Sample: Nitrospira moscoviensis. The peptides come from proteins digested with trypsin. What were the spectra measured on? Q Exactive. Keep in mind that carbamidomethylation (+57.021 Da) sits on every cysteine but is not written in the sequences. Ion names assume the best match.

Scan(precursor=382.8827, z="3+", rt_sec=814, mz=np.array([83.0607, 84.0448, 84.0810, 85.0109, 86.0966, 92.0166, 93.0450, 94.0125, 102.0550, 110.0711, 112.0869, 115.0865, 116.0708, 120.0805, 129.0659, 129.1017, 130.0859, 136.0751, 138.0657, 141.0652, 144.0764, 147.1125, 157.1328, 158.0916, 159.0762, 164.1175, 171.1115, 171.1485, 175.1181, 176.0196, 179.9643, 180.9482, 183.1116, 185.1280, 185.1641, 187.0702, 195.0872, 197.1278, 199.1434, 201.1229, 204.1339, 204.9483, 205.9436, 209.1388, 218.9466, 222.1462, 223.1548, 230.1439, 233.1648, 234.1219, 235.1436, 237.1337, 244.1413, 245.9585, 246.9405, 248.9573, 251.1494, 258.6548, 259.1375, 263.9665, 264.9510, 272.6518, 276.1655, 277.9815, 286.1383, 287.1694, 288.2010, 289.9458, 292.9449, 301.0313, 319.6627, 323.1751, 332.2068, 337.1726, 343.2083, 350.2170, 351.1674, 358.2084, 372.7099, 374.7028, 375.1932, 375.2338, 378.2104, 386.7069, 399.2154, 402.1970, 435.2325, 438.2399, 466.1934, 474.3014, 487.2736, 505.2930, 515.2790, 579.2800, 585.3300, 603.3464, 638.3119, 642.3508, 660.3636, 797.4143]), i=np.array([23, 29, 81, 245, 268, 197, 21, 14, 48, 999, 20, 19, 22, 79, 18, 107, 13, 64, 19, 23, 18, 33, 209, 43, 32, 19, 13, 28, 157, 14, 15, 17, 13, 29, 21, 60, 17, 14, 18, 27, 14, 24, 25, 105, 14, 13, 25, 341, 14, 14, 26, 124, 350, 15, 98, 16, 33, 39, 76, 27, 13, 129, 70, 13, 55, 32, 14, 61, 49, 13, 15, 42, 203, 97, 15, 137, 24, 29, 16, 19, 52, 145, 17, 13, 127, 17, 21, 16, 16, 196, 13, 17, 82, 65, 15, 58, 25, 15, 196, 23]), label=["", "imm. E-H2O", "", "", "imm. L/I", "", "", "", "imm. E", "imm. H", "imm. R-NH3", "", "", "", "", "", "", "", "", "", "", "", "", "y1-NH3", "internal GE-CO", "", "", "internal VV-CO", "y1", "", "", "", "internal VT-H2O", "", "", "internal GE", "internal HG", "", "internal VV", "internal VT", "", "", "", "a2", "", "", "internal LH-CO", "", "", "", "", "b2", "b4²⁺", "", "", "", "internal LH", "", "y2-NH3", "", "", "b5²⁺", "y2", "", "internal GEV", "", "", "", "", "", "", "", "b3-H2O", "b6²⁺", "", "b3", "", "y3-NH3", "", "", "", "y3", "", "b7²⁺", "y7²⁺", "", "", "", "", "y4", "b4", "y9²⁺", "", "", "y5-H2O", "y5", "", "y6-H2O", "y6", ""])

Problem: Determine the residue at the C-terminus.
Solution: Arginine (R).

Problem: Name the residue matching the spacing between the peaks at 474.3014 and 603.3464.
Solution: The distance between the peaks is 129.0450, which fits the residue mass of glutamate (E), 129.0426.

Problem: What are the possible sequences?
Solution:
1) HVLHGEVVTR | very high

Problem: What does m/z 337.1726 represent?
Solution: Identity of m/z 337.1726: b6²⁺ - the first 6 residues (HVLHGE), charge 2+.

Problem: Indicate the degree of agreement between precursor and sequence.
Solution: Since the calculated m/z is 382.8841, the error works out to -3.7 ppm.

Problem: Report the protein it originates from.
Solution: Ferredoxin, 2Fe-2S (NITMOv2_1137, A0A0K2G9D9), residues 90 to 99.